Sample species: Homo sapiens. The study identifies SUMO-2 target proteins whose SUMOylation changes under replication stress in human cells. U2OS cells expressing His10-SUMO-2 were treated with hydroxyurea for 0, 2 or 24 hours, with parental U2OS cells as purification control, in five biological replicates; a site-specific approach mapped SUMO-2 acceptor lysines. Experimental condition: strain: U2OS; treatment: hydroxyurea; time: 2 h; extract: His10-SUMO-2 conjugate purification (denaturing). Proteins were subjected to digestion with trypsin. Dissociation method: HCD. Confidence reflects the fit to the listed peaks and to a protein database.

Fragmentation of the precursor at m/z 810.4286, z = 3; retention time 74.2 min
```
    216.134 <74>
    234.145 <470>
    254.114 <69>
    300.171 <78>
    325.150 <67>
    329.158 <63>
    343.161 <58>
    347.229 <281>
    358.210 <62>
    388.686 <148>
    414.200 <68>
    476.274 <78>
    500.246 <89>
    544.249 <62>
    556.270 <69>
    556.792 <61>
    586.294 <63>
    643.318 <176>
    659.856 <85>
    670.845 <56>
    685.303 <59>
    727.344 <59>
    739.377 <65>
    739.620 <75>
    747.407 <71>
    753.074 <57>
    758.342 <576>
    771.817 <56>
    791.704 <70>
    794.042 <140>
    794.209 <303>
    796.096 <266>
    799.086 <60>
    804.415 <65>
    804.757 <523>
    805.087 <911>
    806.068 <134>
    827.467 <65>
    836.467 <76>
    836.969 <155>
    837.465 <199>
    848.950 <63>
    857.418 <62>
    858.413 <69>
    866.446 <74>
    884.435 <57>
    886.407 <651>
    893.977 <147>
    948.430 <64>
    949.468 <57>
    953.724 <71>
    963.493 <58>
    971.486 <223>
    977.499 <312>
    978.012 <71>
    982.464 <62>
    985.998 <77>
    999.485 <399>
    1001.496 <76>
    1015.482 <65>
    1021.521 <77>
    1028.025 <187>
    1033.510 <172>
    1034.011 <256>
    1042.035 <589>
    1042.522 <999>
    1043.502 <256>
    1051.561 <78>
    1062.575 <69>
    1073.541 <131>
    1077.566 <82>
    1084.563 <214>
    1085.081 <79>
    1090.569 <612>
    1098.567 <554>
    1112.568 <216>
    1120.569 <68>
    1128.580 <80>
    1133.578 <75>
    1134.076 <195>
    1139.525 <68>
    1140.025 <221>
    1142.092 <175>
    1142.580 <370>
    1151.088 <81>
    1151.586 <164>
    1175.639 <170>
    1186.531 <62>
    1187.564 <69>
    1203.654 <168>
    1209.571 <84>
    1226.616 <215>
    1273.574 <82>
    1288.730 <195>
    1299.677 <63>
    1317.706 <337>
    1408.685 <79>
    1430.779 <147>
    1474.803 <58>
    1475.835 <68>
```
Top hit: [Carbamyl]-ERSQVDQLLNISLREEELSK, 0.99
Modified residues: carbamylation on the N-terminus | Matched intensity: 57% | Protein: Zinc finger protein 106 (ZNF106, Q9H2Y7) | Neutral mass: 2428.264 Da | Order not shown by the fragments: S3-Q4, S12-E16
Identified fragments:
y2: 234.145
y3: 347.229
y4: 476.274
y9: 1090.569
y10: 1203.654
y11: 1317.706
y12: 1430.779
y14^2: 836.467
y15^2: 893.977
y19^3: 753.074
b2: 329.158
b4: 544.249
b5: 643.318
b6: 758.342
b7: 886.407
b8: 999.485
b8^2: 500.246
b9: 1112.568
b9^2: 556.792
b10: 1226.616
b16^2: 977.499
b17^2: 1042.035
b18^2: 1098.567
b19^2: 1142.092
y2-H2O: 216.134
y9-NH3: 1073.541
y11-H2O: 1299.677
y14-H2O^2: 827.467
b8-NH3: 982.464
b10-NH3: 1209.571
b17-NH3^2: 1033.510
b19-NH3^2: 1133.578
a8: 971.486
p-H2O^3: 804.415
p-NH3^3: 804.757
int. QVD: 343.161
p-NH3^3+i: 805.087
b17-NH3^2+i: 1034.011
b19-NH3^2+i: 1134.076